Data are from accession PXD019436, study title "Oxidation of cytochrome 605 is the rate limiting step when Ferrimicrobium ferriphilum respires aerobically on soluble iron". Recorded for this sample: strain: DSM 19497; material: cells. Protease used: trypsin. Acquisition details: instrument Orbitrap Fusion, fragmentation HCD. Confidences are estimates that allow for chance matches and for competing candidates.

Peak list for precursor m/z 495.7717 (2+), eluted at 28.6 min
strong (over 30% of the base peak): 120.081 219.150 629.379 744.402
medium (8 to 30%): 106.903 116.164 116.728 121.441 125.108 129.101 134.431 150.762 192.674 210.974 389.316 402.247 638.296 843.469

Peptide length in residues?
Residue count: 8.

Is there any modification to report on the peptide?
No modifications to list.

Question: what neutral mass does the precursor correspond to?
Computed: 989.529 Da. Method: (m/z − 1.00728) × 2.

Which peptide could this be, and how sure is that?
#1 FVDNILNR | 0.99

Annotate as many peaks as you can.
| m/z | ion |
|---|---|
| 120.081 | Imm-F |
| 219.150 | a2 |
| 402.247 | y3 |
| 629.379 | y5 |
| 744.402 | y6 |
| 843.469 | y7 |

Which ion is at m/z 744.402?
The signal at m/z 744.402 is annotated y6: the last 6 residues (DNILNR), charge 1+.

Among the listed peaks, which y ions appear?
y3, y5, y6 and y7.

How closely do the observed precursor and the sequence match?
The error is -0.6 ppm, given a calculated m/z of 495.7720.

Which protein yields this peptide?
Foldase protein PrsA (prsA, A0A0D8FUV8), residues 75 to 82.